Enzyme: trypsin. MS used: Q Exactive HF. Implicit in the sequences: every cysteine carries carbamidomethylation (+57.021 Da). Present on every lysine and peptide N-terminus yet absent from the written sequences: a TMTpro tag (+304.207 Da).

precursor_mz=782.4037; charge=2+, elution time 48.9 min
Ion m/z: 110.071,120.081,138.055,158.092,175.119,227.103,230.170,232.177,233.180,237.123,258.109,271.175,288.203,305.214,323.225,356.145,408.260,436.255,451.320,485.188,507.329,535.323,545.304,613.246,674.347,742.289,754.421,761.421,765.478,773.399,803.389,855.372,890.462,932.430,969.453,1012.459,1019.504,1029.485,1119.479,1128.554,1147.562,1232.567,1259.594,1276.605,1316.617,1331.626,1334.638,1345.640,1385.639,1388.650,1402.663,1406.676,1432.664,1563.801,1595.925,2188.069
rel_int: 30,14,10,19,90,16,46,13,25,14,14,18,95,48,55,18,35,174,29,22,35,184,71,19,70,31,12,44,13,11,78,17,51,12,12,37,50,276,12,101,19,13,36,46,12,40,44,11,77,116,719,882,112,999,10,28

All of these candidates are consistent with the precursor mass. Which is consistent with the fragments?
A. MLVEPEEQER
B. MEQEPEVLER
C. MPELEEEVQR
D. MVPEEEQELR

Pick D, MVPEEEQELR.

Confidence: near certain
Peak annotations:
- 158.09: y1-NH3
- 175.12: y1
- 271.18: y2-NH3
- 288.20: y2
- 305.21: whole tag
- 356.15: int PEE
- 408.26: a1
- 436.26: b1
- 485.19: int PEEE
- 507.33: a2
- 535.32: b2
- 545.30: y4
- 613.25: int PEEEQ
- 674.35: y5
- 742.29: int PEEEQE
- 761.42: b4
- 773.40: precursor-H2O 2+
- 803.39: y6
- 890.46: b5
- 932.43: y7
- 1012.46: y8-NH3
- 1019.50: b6
- 1029.49: y8
- 1128.55: y9
- 1147.56: b7
- 1276.61: b8
- 1563.80: precursor